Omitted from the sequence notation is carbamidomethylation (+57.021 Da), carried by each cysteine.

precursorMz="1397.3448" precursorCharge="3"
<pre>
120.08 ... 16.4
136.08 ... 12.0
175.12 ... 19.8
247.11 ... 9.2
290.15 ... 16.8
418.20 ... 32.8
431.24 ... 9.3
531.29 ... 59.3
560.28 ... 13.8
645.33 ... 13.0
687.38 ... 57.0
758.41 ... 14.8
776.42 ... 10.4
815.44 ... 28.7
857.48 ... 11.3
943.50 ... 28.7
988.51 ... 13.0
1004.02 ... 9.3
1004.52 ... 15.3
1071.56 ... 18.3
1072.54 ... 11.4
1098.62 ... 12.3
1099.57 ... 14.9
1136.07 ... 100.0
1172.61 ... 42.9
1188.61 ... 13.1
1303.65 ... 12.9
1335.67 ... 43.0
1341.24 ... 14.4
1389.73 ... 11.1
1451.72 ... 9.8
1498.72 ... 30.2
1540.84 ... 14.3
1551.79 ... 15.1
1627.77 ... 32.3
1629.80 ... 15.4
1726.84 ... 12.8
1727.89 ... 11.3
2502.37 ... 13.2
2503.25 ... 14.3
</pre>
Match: IQNSGDFYDLYGGEKFATLTELVEYYTQQQGVLQDR as its M+1 isotope (prob. 80%)
Observed mass: 4189.013 Da (M+1 peak)
Identified fragments: {"120.08": "imm. F", "136.08": "imm. Y", "175.12": "y1", "290.15": "y2", "418.20": "y3", "531.29": "y4", "687.38": "y6", "815.44": "y7", "943.50": "y8", "1071.56": "y9", "1172.61": "y10", "1335.67": "y11", "1498.72": "y12", "1627.77": "y13", "1726.84": "y14"}

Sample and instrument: The sample is from Homo sapiens. Proteins were cut into peptides with trypsin. Ions fragmented via HCD.